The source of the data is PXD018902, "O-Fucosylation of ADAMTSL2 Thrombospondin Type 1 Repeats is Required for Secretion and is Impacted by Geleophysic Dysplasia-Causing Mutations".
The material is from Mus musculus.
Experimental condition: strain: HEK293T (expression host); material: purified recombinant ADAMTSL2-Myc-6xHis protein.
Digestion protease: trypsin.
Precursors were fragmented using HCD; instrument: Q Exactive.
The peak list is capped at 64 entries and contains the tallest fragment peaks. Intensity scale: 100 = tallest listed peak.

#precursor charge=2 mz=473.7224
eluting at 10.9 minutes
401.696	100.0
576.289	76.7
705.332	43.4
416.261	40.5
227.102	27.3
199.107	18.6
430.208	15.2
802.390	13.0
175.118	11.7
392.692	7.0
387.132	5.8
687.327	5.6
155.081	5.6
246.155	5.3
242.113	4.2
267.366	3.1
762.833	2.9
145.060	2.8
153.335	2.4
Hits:
1. SGPEC(+57.02)GLAR: 0.99
Modifications: carbamidomethylation on C5
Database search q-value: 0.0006
Matched peaks:
401.70  y7²⁺
576.29  y5
705.33  y6
416.26  y4
227.10  internal-PE
199.11  internal-PE-CO
430.21  y8²⁺
802.39  y7
175.12  y1
392.69  y7-H2O²⁺
387.13  internal-PEC(+57.02)
687.33  y6-H2O
155.08  internal-GP
246.16  y2
242.11  b3
145.06  b2